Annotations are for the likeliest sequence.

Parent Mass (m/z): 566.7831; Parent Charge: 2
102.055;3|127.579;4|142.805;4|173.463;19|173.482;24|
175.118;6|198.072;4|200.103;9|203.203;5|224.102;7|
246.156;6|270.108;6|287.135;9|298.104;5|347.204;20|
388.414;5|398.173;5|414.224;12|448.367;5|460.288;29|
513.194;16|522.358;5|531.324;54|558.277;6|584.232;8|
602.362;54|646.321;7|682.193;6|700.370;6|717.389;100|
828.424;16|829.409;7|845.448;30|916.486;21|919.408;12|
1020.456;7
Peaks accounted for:
y1 +R: 175.12
y2 +A: 246.16
y3 +T: 347.20
y4 +L: 460.29
y5 +A: 531.32
y6 +A: 602.36
y7 +D: 717.39
y8 +Q: 845.45
y9 +A: 916.49
y8-NH3: 828.42
y8-H2O²⁺: 414.22
b3-H2O: 270.11
b5-H2O: 513.19
b6-H2O: 584.23
a1: 102.06
internal AQ: 200.10
internal SAQ: 287.14
Potential peptides:
#1 ESAQDAALTAR	very strong, 99%
Formula: C45H77N15O19
Theoretical neutral mass: 1131.5520 Da
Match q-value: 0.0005
Protein: MSP domain-containing protein (scs2, B6K3I5)
Position in protein: 434-444
Protein's organism: Schizosaccharomyces japonicus
Measured neutral mass: 1131.552 Da

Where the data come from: Derived from Schizosaccharomyces japonicus. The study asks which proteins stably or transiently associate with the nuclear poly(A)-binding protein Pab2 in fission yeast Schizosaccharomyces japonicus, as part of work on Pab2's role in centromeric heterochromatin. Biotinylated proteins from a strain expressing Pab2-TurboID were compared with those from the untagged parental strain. Cells lysed in RIPA buffer; biotinylated proteins captured on streptavidin beads, trypsin-digested, desalted on SOLAµ plates; label-free nanoLC-MS/MS (Easy-nLC 1200, 60-min C18 gradient) on Orbitrap Fusion; MaxQuant search. Sample details: material: vegetative cells; genotype: parental strain (untagged); treatment: no bait (parental control); extract: streptavidin enrichment of biotinylated proteins. Cleavage enzyme: trypsin. Mass spectrometer: Orbitrap Fusion. Fragmentation method: HCD.